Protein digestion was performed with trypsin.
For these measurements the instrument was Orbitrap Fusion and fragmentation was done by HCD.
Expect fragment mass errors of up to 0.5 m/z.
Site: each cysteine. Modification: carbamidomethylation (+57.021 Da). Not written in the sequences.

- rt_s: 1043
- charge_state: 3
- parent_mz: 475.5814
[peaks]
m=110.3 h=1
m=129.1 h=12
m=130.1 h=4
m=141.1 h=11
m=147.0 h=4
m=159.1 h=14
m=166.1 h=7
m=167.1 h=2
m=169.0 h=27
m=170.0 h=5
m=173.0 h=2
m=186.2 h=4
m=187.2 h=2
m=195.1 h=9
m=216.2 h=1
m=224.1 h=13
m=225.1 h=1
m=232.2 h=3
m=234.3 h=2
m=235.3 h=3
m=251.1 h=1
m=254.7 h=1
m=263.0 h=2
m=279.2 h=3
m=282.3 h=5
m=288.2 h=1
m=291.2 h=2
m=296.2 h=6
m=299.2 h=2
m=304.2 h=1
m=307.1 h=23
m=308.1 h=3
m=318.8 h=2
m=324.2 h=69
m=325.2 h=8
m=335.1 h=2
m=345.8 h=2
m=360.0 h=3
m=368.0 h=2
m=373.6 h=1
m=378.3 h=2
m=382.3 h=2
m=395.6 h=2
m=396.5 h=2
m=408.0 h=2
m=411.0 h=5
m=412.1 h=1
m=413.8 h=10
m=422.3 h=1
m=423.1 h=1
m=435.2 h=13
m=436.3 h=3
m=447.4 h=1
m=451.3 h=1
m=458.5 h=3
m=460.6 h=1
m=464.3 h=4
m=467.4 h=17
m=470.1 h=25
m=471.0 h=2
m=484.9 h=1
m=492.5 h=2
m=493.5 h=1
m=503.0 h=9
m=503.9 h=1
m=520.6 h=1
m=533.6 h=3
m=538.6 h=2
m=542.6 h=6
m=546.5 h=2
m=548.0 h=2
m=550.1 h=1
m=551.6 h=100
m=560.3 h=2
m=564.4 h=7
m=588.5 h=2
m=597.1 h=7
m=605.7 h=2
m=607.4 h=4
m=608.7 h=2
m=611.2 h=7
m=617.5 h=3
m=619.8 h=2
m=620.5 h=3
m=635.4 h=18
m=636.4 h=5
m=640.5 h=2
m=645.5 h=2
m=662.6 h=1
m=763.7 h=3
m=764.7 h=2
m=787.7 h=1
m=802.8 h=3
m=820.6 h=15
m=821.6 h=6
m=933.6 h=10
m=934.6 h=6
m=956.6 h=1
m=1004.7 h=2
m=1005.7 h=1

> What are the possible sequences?
WHPAIGKAEGSGSK
Confidence in the match: 99%

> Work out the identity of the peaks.
551.6	y12++
324.2	b2
470.1	precursor-H2O+++
635.4	y7
467.4	y10++
820.6	y9
159.1	imm(W)
435.2	y5
129.1	y1-H2O
413.8	y13+++
933.6	y10
503.0	y11++
564.4	y6
296.2	a2
821.6	y9 M+1
934.6	y10 M+1
411.0	y9++
636.4	y7 M+1
763.7	y8
436.3	y5 M+1
619.8	y13++
1004.7	y11
492.5	b4
234.3	y2
764.7	y8 M+1
1005.7	y11 M+1

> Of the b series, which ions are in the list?
b2 and b4.